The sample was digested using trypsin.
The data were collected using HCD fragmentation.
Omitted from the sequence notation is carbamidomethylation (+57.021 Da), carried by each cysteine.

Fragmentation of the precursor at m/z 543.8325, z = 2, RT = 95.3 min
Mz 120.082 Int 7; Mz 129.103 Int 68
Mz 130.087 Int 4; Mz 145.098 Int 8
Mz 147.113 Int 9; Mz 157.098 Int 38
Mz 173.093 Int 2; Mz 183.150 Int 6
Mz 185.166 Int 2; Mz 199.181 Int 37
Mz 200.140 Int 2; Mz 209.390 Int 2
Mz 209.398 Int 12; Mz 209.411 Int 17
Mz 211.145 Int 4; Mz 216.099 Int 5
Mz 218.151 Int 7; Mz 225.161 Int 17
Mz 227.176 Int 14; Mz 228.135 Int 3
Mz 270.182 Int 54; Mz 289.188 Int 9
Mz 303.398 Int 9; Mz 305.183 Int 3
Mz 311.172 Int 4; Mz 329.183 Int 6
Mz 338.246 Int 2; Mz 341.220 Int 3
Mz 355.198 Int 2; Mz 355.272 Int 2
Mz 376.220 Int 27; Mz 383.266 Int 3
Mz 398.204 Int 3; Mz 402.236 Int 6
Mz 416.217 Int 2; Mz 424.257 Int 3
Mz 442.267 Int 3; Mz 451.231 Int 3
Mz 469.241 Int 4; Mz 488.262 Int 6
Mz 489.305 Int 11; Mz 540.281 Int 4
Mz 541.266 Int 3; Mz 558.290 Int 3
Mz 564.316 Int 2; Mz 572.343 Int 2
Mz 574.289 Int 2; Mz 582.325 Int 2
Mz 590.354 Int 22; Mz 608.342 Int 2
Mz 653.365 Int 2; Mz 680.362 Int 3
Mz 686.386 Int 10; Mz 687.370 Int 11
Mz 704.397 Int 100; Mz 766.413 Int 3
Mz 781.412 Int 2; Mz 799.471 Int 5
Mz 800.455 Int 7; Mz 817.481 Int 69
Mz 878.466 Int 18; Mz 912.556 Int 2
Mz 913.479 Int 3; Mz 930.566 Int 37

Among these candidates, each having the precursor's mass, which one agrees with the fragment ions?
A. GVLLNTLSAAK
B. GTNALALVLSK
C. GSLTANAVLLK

A, that is, GVLLNTLSAAK. b and y ions matched: 12 for A, 1 for B and 1 for C.

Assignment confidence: 99%
Peak assignments: 129.103 is a2, 130.087 is y1-NH3, 147.113 is y1, 157.098 is b2, 199.181 is internal-LL-CO, 200.140 is y2-H2O, 216.099 is internal-NT, 218.151 is y2, 227.176 is internal-LL, 228.135 is internal-LN, 270.182 is b3, 289.188 is y3, 311.172 is internal-LNT-H2O, 329.183 is internal-LNT, 341.220 is internal-LLN, 355.272 is a4, 376.220 is y4, 383.266 is b4, 416.217 is internal-NTLS, 442.267 is internal-LLNT, 489.305 is y5, 572.343 is y6-H2O, 590.354 is y6, 686.386 is y7-H2O, 687.370 is y7-NH3, 704.397 is y7, 799.471 is y8-H2O, 800.455 is y8-NH3, 817.481 is y8, 912.556 is y9-H2O, 930.566 is y9
Apparently also in the isolation window: LPPTFLDASK [z=2] - 211.145 is b2, 305.183 is y3, 680.362 is y6, 781.412 is y7, 878.466 is y8